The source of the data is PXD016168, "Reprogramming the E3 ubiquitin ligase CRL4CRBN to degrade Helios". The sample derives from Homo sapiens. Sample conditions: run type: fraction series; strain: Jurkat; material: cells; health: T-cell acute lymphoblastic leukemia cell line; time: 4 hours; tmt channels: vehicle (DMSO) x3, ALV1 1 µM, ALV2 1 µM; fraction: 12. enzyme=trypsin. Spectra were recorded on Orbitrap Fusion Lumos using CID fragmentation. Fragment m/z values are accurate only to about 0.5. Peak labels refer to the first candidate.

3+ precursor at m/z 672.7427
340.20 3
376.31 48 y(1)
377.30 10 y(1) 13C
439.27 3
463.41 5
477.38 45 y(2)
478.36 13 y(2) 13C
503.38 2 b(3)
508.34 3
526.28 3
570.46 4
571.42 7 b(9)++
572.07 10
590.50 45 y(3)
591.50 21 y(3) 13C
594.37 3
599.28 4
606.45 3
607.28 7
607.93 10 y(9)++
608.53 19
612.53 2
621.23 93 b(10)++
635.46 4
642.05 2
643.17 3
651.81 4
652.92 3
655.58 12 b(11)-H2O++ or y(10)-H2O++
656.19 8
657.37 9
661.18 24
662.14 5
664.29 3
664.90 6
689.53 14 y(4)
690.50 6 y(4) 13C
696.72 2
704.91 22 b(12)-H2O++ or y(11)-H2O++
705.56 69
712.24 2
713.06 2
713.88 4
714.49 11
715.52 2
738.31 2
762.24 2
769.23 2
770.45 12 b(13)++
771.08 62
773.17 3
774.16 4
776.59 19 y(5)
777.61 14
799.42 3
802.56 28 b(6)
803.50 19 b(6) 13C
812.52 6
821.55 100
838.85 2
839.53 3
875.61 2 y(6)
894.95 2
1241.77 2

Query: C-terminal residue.
Lysine (K).

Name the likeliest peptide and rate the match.
(tmt)-TTASVLPNQVSVITK(tmt) - 99%

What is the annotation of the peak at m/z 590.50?
m/z 590.50 is assigned as y(3), that is, the last 3 residues (ITK), charge 1+.

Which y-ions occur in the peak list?
y1, y2, y3, y4, y5, y6 and y9.

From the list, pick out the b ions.
b3, b6, b9, b10 and b13.